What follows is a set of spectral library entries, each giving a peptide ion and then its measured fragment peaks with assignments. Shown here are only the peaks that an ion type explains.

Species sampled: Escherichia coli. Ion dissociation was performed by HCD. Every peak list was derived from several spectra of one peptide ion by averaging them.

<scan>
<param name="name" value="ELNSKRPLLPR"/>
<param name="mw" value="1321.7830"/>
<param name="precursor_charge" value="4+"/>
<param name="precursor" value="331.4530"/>
<masses>70.066 84.046 84.082 86.098 87.057 112.088 136.590 175.120 225.125 254.163 255.147 272.174 339.169 355.702 360.895 404.230 440.299 460.772 483.817 540.840</masses>
<heights>37 18 7 100 8 6 9 43 5 5 10 87 6 7 5 9 6 15 13 7</heights>
<ann>"immonium P" "immonium E-H2O" "immonium K-NH3" "immonium L/I" "immonium N" "immonium R-NH3" "y2++" "y1" "b2-H2O" "y2-H2O" "y2-NH3" "y2" "b3-H2O" "b6-H2O++" "y9+++" "b7-H2O++" "y7++" "b8-H2O++" "y8++" "y9++"</ann>
</scan>
Match confidence: 0.99